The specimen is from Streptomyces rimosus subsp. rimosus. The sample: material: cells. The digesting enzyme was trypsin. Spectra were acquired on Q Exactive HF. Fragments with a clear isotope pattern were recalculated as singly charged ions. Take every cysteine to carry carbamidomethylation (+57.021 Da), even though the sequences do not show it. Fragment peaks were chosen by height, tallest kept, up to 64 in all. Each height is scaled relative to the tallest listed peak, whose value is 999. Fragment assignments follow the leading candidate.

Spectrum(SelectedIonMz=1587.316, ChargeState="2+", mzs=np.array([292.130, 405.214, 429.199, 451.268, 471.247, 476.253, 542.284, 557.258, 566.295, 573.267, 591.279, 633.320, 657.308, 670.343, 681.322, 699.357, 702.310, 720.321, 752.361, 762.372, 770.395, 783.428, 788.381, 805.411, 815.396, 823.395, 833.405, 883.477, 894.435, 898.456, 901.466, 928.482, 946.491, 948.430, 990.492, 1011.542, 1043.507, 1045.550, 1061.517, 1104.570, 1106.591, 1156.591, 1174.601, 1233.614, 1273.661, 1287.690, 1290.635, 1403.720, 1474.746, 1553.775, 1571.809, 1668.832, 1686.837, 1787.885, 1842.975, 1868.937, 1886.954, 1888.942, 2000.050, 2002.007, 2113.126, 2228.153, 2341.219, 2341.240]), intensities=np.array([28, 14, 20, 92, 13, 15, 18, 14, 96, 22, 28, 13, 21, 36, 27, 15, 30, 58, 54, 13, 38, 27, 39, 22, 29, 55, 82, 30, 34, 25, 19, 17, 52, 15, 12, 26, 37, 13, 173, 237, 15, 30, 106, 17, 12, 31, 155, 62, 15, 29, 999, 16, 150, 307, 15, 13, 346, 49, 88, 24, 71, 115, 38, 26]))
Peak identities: 451.268 -> y3 +YLR; 566.295 -> y4 +D; 681.322 -> y5 +D; 752.361 -> y6 +A; 823.395 -> y7 +A; 894.435 -> y8 +A; 1104.570 -> y10 +PL; 1233.614 -> y11 +E; 1290.635 -> y12 +G; 1403.720 -> y13 +L; 1474.746 -> y14 +A; 1571.809 -> y15 +P; 1686.837 -> y16 +D; 1787.885 -> y17 +T; 1886.954 -> y18 +V; 2000.050 -> y19 +I; 2113.126 -> y20 +L; 2228.153 -> y21 +D; 2341.219 -> y22 +L; 292.130 -> b3 +YGA; 405.214 -> b4 +L; 476.253 -> b5 +A; 591.279 -> b6 +D; 720.321 -> b7 +E; 833.405 -> b8 +L; 946.491 -> b9 +L; 1061.517 -> b10 +D; 1174.601 -> b11 +L; 1287.690 -> b12 +I; 990.492 -> y9-NH3; 1668.832 -> y16-H2O; 1868.937 -> y18-H2O; 573.267 -> b6-H2O; 702.310 -> b7-H2O; 815.396 -> b8-H2O; 928.482 -> b9-H2O; 1043.507 -> b10-H2O; 1156.591 -> b11-H2O; 805.411 -> a8; 429.199 -> internal LADE; 471.247 -> internal DELL
Best hit: YGALADELLDLIVTDPALGEPLAAADDYLR
Probability correct: 99%
Modified residues: none
Calculated monoisotopic mass: 3172.6180 Da
Explained intensity: 88%
Bonds covered: 24 of 29
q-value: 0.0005
Measured neutral mass: 3172.617 Da
Residues whose order the peaks leave open: Y1-A3, P21-L22, Y28-R30